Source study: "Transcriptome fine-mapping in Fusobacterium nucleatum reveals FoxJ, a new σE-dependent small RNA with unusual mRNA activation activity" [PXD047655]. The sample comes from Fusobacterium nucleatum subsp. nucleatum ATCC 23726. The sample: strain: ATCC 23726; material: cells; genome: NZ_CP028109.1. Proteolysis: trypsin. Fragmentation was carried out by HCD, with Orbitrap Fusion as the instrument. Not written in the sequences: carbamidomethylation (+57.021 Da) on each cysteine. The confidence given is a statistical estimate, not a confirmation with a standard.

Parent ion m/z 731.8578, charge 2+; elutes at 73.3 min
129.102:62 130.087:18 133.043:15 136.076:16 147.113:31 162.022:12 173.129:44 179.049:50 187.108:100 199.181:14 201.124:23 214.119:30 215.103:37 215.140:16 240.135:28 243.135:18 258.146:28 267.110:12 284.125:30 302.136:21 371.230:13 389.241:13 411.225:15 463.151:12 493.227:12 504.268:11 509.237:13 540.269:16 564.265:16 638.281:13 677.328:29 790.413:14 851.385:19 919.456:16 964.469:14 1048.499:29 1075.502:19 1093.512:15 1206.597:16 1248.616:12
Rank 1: DVSIEEIHEYTK
ID confidence: 99%
Modified residues: none | Formula: C64H99N15O24 | Theoretical neutral mass: 1461.6987 Da | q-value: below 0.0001 | From protein: Carbamoyl phosphate synthase large chain (carB, Q8RG86) | Location: 442-453 | Taxon: Fusobacterium nucleatum | Order not fixed by the main ion series: D1-V2, Y10-T11
Peak identities:
129.102: y1-H2O
130.087: y1-NH3
136.076: immonium Y
147.113: y1
173.129: internal SI-CO
187.108: a2
201.124: internal SI
215.103: b2
215.140: internal IE-CO
243.135: internal IE
267.110: internal HE
284.125: b3-H2O
302.136: b3
411.225: y3
509.237: internal EEIH
540.269: y4
677.328: y5
790.413: y6
919.456: y7
1048.499: y8
1248.616: y10
Looks chimeric with: KEIELSMEDIEK [z=2] - b2 258.146, b3 371.230, y3 389.241, y4 504.268, y7 851.385, y8 964.469, b9 1075.502, y9 1093.512, y10 1206.597